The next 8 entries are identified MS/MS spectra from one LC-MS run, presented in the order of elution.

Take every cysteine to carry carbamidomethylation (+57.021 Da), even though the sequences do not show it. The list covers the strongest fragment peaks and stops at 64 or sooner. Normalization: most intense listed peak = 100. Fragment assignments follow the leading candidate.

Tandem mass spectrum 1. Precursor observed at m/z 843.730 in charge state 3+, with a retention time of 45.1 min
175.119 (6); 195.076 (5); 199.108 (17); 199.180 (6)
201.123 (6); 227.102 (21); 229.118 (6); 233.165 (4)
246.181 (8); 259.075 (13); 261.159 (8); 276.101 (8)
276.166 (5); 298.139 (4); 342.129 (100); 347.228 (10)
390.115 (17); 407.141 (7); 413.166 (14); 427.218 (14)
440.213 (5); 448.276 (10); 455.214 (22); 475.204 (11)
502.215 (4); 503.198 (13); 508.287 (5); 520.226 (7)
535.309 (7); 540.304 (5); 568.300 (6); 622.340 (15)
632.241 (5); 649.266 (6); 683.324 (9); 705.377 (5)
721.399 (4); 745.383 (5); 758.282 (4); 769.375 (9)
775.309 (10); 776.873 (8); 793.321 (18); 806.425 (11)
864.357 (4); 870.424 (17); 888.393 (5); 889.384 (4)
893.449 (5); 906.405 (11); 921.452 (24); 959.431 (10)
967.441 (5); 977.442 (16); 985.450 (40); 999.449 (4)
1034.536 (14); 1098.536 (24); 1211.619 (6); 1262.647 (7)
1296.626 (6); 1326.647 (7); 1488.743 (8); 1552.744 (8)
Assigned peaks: 342.129 (int(PED)), 985.450 (y_9), 1098.536 (y_10), 921.452 (y_9-CH4SO), 455.214 (int(PEDL)), 227.102 (int(PE)), 793.321 (b_7), 199.108 (int(PE-CO)), 390.115 (b_3-NH3), 870.424 (y_8), 977.442 (b_9), 622.340 (y_6), 1034.536 (y_10-CH4SO), 413.166 (int(APED)), 259.075 (b_2-NH3), 503.198 (b_4-NH3), 806.425 (y_8-CH4SO), 906.405 (b_8), 448.276 (y_4), 775.309 (b_7-H2O), 959.431 (b_9-H2O), 347.228 (y_3), 683.324 (int(PEDLLD)), 769.375 (y_7), 776.873 (y_14++), 276.101 (b_2), 1488.743 (y_14-CH4SO), 246.181 (y_2), 1552.744 (y_14), 1326.647 (y_12), 1262.647 (y_12-CH4SO), 520.226 (b_4), 407.141 (b_3), 535.309 (y_5), 201.123 (int(TV)), 649.266 (b_5), 568.300 (int(PEDLL)), 1211.619 (y_11), 229.118 (int(DL)), 888.393 (b_8-H2O), 967.441 (y_9-H2O), 632.241 (b_5-NH3), 705.377 (y_7-CH4SO), 298.139 (int(APE)), 502.215 (b_4-H2O), 889.384 (b_8-NH3)
Match: QM[+15.9949]MIESGIAPEDLLDTM[+15.9949]SSTTVK (0.98)

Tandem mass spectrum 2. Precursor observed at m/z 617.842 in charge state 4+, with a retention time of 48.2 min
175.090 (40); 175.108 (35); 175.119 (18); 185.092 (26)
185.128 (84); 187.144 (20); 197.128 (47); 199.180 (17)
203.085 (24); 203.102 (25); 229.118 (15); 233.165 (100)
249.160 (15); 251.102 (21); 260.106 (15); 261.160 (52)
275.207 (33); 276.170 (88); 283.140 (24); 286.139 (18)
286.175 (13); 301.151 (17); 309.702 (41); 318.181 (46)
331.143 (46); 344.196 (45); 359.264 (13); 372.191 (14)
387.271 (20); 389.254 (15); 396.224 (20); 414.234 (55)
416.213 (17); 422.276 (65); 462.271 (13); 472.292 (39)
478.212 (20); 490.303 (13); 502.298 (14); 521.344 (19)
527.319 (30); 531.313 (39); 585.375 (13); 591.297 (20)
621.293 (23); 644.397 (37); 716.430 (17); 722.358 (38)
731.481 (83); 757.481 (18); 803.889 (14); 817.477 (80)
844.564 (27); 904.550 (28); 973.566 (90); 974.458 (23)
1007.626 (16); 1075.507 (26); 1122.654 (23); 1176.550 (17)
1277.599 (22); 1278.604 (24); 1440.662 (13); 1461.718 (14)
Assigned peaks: 185.128 (b_2), 731.481 (y_6), 422.276 (y_3), 344.196 (int(PVF)), 309.702 (y_5++), 472.292 (int(PVFK)), 722.358 (b_14-H2O++), 275.207 (y_2), 844.564 (y_7), 1122.654 (y_9), 521.344 (y_4), 1007.626 (y_8), 803.889 (b_15-H2O++), 1461.718 (b_14), 286.175 (b_3)
Match: LATTTSTYHSGLLDYILPVFKK (0.90)
Further peaks fit a co-eluting peptide: LFGVTTLDVIR, 2+, precursor 617.36. Ions: 175.119 (y_1), 261.160 (b_2), 318.181 (b_3), 387.271 (y_3), 502.298 (y_4), 716.430 (y_6), 817.477 (y_7), 973.566 (y_9)

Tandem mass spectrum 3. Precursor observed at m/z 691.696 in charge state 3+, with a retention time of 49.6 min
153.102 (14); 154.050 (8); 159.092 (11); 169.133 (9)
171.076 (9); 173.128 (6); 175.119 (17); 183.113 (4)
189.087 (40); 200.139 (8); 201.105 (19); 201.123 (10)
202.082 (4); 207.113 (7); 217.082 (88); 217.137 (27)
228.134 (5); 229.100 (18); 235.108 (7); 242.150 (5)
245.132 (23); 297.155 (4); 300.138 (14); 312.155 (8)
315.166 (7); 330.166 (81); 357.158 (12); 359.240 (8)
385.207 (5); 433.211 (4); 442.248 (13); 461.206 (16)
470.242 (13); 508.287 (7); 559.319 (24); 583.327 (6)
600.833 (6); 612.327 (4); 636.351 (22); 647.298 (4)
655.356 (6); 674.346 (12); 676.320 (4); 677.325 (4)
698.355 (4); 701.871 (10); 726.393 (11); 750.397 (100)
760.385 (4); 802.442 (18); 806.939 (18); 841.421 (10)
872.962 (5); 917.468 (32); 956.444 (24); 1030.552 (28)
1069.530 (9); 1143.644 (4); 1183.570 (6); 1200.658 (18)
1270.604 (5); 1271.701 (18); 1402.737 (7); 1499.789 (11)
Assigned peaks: 750.397 (y_14++), 217.082 (b_2), 330.166 (b_3), 189.087 (a_2), 917.468 (y_8), 1030.552 (y_9), 217.137 (int(LM-CO)), 559.319 (y_5), 245.132 (int(LM)), 636.351 (y_12++), 201.105 (int(PM-CO)), 1271.701 (y_12), 806.939 (y_15++), 1200.658 (y_11), 802.442 (y_7), 229.100 (int(PM)), 175.119 (y_1), 461.206 (b_4), 300.138 (int(PMA)), 470.242 (int(PMAGL)), 357.158 (int(PMAG)), 674.346 (y_6), 1499.789 (y_14), 701.871 (y_13++), 359.240 (y_3), 312.155 (b_3-H2O), 1402.737 (y_13), 583.327 (int(PMAGLI)), 600.833 (y_11++), 385.207 (int(AELA)), 242.150 (int(AGL)), 1143.644 (y_10), 433.211 (a_4)
Match: SELMIPMAGLIDKDAELAR (0.99)
Further peaks fit a co-eluting peptide: LSNLDDAFSVFR, 2+, precursor 692.35. Ions: 201.123 (b_2), 315.166 (b_3), 508.287 (y_4), 655.356 (y_5), 726.393 (y_6), 841.421 (y_7), 956.444 (y_8), 1069.530 (y_9), 1183.570 (y_10), 1270.604 (y_11)

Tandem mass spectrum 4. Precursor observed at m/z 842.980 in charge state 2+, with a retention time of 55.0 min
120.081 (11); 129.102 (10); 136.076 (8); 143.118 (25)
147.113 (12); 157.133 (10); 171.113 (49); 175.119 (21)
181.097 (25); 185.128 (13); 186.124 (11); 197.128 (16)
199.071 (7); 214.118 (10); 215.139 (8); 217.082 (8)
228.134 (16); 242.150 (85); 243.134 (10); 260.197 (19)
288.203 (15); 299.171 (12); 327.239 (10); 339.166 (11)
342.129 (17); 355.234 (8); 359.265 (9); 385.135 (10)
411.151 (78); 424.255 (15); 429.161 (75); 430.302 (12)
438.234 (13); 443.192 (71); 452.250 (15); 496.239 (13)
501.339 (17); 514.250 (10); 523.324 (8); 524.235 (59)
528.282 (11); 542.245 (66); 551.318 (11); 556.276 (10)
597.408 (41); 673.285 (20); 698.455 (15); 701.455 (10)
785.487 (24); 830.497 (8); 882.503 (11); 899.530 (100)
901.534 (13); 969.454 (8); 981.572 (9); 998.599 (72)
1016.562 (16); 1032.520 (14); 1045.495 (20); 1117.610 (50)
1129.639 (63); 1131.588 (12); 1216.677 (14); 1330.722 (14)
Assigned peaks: 242.150 (b_3), 1117.610 (y_11), 171.113 (b_2), 143.118 (a_2), 260.197 (y_2), 501.339 (y_5), 1016.562 (y_10), 452.250 (b_5-NH3), 1216.677 (y_12), 1330.722 (y_13), 901.534 (y_9), 147.113 (y_1), 299.171 (int(ALN)), 430.302 (y_4), 551.318 (b_6-NH3), 701.455 (y_7), 129.102 (y_1-H2O), 327.239 (a_4), 359.265 (y_3), 355.234 (b_4), 830.497 (y_8)
Match: GLALNVTDAESIAAVLK (0.99)

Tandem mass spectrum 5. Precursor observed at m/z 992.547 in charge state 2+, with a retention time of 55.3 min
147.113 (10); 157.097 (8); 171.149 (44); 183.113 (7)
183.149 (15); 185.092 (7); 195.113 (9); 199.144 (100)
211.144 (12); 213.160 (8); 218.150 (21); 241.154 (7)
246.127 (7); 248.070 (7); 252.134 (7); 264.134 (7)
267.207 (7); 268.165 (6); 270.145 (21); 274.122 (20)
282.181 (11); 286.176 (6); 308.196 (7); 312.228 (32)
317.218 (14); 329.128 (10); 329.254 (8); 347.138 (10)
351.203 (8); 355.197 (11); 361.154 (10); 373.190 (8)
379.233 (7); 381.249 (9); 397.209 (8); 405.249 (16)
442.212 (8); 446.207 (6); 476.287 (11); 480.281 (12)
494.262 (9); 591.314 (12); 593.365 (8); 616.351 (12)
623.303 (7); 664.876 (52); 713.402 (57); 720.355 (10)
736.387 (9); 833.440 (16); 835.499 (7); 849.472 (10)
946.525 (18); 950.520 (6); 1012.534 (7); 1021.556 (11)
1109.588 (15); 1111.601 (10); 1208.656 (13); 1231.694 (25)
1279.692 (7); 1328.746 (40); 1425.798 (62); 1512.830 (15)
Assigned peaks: 199.144 (b_2), 1425.798 (y_13), 713.402 (y_13++), 664.876 (y_12++), 171.149 (a_2), 1328.746 (y_12), 312.228 (b_3), 1231.694 (y_11), 218.150 (y_2), 274.122 (int(LC)), 405.249 (int(PPPI)), 1512.830 (y_14), 183.149 (int(PI-CO)), 317.218 (y_3), 591.314 (int(PPPIAD)), 480.281 (y_4), 211.144 (int(PI)), 616.351 (y_11++), 1021.556 (y_9), 476.287 (int(PPPIA)), 282.181 (int(PIA)), 147.113 (y_1), 361.154 (int(LCS)), 494.262 (int(PPIAD)), 195.113 (int(PP)), 213.160 (int(VL)), 593.365 (y_5), 157.097 (int(SP-CO)), 373.190 (int(VLC)), 397.209 (int(PIAD)), 379.233 (int(PPIA)), 308.196 (int(PPI)), 185.092 (int(SP)), 248.070 (int(CS)), 835.499 (y_7), 623.303 (int(PPIADE)), 246.127 (int(LC-CO)), 950.520 (y_8)
Match: VVLCSPPPIADEILYVAK (0.99)

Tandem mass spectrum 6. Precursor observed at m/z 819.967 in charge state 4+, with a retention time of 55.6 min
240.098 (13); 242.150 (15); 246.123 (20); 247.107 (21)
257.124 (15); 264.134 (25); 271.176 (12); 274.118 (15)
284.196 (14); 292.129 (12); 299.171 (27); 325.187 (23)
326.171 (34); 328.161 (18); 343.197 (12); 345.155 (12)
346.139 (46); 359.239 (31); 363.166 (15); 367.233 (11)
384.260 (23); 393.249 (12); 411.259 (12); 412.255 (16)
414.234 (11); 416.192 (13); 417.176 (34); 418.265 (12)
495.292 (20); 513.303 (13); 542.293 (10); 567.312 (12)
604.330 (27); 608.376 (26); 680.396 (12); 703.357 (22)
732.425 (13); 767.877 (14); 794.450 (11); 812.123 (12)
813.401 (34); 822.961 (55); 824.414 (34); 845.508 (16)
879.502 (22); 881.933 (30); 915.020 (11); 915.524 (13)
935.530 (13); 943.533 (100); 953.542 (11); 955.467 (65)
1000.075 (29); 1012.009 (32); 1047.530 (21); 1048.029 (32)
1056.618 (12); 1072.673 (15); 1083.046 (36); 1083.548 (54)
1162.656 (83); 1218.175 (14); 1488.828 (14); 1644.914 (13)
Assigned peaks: 943.533 (y_19++), 1162.656 (y_23++), 822.961 (y_16++), 326.171 (int(PDL)), 1000.075 (y_20++), 604.330 (y_6), 299.171 (int(GALG)), 608.376 (b_7-H2O), 384.260 (a_5), 879.502 (y_17++), 495.292 (b_6-H2O), 328.161 (int(AQQ)), 412.255 (b_5), 845.508 (y_8), 1072.673 (y_10), 242.150 (int(LGA)), 1488.828 (y_14), 1218.175 (y_24-NH3++), 284.196 (b_3), 915.524 (y_18++ isotope), 1644.914 (y_16), 513.303 (b_6), 732.425 (y_7), 935.530 (b_10-H2O), 1056.618 (y_21++), 680.396 (y_13++), 567.312 (int(PDLIGA)), 343.197 (int(DKV)), 418.265 (y_4), 414.234 (int(TIAQ)), 794.450 (y_15++), 953.542 (b_10), 915.020 (y_18++)
Match: GILGATIAQQPDLIGALGVETADKVLKGETVAK (0.99)

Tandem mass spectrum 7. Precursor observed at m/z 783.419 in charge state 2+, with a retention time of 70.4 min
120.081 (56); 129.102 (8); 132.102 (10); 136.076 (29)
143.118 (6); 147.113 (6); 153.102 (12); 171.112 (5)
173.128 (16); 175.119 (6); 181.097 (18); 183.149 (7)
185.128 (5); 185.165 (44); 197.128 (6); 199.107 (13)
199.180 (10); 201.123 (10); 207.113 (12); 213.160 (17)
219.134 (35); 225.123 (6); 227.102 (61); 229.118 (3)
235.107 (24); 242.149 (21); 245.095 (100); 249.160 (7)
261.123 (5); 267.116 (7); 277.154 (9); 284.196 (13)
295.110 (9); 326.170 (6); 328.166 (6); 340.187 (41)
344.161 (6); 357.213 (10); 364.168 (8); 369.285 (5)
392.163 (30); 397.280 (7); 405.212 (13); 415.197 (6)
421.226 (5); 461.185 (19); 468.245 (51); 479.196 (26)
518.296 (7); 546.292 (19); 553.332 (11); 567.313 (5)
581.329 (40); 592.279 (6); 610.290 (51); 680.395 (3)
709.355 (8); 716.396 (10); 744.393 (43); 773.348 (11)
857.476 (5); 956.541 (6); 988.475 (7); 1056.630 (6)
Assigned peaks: 120.081 (immonium F), 468.245 (int(PELQ)), 610.290 (y_5), 185.165 (a_2), 744.393 (int(PELQLY)), 340.187 (int(PEL)), 581.329 (int(PELQL)), 219.134 (y_2), 392.163 (int(PM[+15.9949]F)), 136.076 (immonium Y), 479.196 (int(PM[+15.9949]FS)), 546.292 (y_5-CH4SO), 213.160 (b_2), 405.212 (int(QLY)), 773.348 (y_6), 132.102 (y_1), 201.123 (y_2-H2O), 709.355 (y_6-CH4SO), 518.296 (int(LQLY)), 592.279 (y_5-H2O), 326.170 (int(VPE)), 956.541 (b_8), 680.395 (b_6)
Match: IVPELQLYPM[+15.9949]FSI (0.98)

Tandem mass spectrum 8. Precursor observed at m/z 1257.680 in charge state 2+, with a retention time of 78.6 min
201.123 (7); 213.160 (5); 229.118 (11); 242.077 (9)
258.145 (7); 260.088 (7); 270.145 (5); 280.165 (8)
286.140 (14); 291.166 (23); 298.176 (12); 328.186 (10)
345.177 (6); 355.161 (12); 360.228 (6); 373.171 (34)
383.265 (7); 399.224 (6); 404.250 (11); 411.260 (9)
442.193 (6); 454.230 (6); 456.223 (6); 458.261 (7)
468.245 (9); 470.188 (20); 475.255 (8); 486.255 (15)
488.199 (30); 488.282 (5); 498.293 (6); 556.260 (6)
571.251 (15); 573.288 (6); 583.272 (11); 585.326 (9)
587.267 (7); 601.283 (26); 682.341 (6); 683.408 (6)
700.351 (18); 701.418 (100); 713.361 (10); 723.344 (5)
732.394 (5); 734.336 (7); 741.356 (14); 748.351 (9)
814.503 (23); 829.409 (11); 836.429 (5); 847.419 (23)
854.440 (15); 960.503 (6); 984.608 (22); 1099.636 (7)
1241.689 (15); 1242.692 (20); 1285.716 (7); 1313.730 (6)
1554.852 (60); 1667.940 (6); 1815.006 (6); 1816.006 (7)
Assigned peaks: 701.418 (y_7), 1554.852 (y_15), 373.171 (b_4), 488.199 (b_5), 601.283 (b_6), 847.419 (b_8), 291.166 (y_3), 814.503 (y_8), 984.608 (y_10), 470.188 (b_5-H2O), 700.351 (b_7), 571.251 (int(PTAWD)), 286.140 (int(GLD)), 355.161 (b_4-H2O), 298.176 (int(IPS)), 583.272 (b_6-H2O), 404.250 (y_4), 229.118 (int(LD)), 829.409 (b_8-H2O), 328.186 (int(DIV)), 242.077 (b_3-H2O), 411.260 (int(IIPS)), 475.255 (int(DIVF)), 280.165 (int(IPS-H2O)), 1816.006 (y_17 isotope), 258.145 (int(SGL)), 260.088 (b_3), 201.123 (int(SL)), 1099.636 (y_11), 1285.716 (y_12), 682.341 (b_7-H2O), 1667.940 (y_16), 960.503 (b_9), 399.224 (int(GLDI)), 683.408 (y_7-H2O), 1815.006 (y_17), 573.288 (a_6), 498.293 (int(PSLIS)), 345.177 (a_4), 456.223 (int(PTAW)), 360.228 (int(IVF)), 270.145 (int(PTA)), 213.160 (int(IV))
Match: DSGLDIVFIPTAWDGIIPSLISGK (0.99)

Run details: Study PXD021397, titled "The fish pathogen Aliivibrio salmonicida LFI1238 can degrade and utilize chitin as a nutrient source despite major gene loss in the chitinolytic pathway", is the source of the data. This sample is of Aliivibrio salmonicida LFI1238 origin. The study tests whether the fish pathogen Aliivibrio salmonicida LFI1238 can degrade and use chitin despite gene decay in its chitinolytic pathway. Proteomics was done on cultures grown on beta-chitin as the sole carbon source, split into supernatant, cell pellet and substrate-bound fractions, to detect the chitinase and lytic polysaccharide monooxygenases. Recorded for this sample: strain: LFI1238; medium: minimal medium with 1% beta-chitin as sole carbon source; time: mid-exponential phase. Proteins were cut into peptides with trypsin. How were the spectra acquired? On Q Exactive, using HCD.